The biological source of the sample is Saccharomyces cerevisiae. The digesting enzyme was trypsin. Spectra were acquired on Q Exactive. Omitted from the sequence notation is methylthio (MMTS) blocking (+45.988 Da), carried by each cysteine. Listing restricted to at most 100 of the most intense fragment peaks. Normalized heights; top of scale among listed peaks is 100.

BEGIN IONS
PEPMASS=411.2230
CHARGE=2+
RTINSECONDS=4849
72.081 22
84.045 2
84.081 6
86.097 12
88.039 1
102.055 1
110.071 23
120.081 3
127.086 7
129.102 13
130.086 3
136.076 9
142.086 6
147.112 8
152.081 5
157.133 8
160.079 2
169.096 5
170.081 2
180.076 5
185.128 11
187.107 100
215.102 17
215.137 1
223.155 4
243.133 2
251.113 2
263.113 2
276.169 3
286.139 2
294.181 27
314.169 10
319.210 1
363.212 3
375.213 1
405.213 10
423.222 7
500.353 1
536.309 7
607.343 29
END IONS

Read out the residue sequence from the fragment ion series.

With m/z 411.2230 and charge 2+, the precursor has a neutral mass of 820.431 Da.

y series | from C-terminus | start H2O + H+ (19.018):
y1 147.112: +128.094 = K
y2 294.181: +147.069 = F
y3 423.222: +129.041 = E
y4 536.309: +113.087 = L/I
y5 607.343: +71.034 = A
Delta mass, final y ion to intact peptide (MH+): 214.10 = perhaps D + V (order unknown)

Here is the b series, read from the N-terminus and starting from a proton (1.007):
b2 215.102: +214.095 = perhaps D + V (order unknown)
b3 286.139: +71.037 = A

The steps fix <214.095>ALEFK, where a mass stands for residues that they leave open. I and L are not distinguished.

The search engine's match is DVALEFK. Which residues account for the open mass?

The gap of 214.095 is DV, calculated 214.095.
Its calculated mass is 820.433 Da, and the precursor gives 820.431.

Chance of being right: 99%
Peak annotations: y1 147.112, y2 294.181, y3 423.222, y4 536.309, y5 607.343, b2 215.102, b3 286.139, y1-H2O 129.102, y1-NH3 130.086, y2-H2O 276.169, y3-H2O 405.213, a1 88.039, a2 187.107, internal-AL-CO 157.133, internal-AL 185.128, internal-LE-CO 215.137, internal-LE 243.133, internal-ALE 314.169, V immonium 72.081, E-H2O immonium 84.045, K-NH3 immonium 84.081, L/I immonium 86.097, E immonium 102.055, F immonium 120.081